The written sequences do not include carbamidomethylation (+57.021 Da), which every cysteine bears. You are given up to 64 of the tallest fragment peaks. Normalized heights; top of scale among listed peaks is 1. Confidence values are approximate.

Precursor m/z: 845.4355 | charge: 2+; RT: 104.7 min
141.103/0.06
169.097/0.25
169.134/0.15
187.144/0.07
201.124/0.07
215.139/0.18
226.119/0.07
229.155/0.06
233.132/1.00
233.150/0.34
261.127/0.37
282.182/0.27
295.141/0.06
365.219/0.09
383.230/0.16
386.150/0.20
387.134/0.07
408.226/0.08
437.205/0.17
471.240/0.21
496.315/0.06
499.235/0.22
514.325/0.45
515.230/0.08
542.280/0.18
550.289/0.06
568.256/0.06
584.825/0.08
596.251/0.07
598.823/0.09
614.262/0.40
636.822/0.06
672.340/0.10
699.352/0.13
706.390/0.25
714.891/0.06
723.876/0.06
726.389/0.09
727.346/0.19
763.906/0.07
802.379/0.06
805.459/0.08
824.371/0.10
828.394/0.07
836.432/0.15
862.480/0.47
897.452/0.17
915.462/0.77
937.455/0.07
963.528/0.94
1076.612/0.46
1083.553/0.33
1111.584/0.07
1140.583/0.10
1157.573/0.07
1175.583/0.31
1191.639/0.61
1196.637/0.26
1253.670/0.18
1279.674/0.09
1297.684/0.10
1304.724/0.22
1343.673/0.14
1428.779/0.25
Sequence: KN(-17.03)CIDITGVRLPTGY, moderate, 65%; something else, very weak, 35%
Measured neutral mass: 1688.856 Da
Assignments: 437.205 -> y4; 550.289 -> y5 +L; 706.390 -> y6 +R; 805.459 -> y7 +V; 862.480 -> y8 +G; 963.528 -> y9 +T; 1076.612 -> y10 +I; 1191.639 -> y11 +D; 1304.724 -> y12 +I; 226.119 -> b2 +KN(-17.03); 386.150 -> b3 +C; 499.235 -> b4 +I; 614.262 -> b5 +D; 727.346 -> b6 +I; 828.394 -> b7 +T; 1140.583 -> b10 +GVR; 1253.670 -> b11 +L; 726.389 -> b13²⁺ +PT; 723.876 -> y13-H2O²⁺; 596.251 -> b5-H2O; 471.240 -> a4; 699.352 -> a6; 836.432 -> parent-H2O²⁺

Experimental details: Species of origin: Homo sapiens. Sample conditions: method: Orbitrap Fusion Lumos, chymotrypsin digest, EThcD. The proteins had been digested by chymotrypsin. Method used for fragmentation: HCD.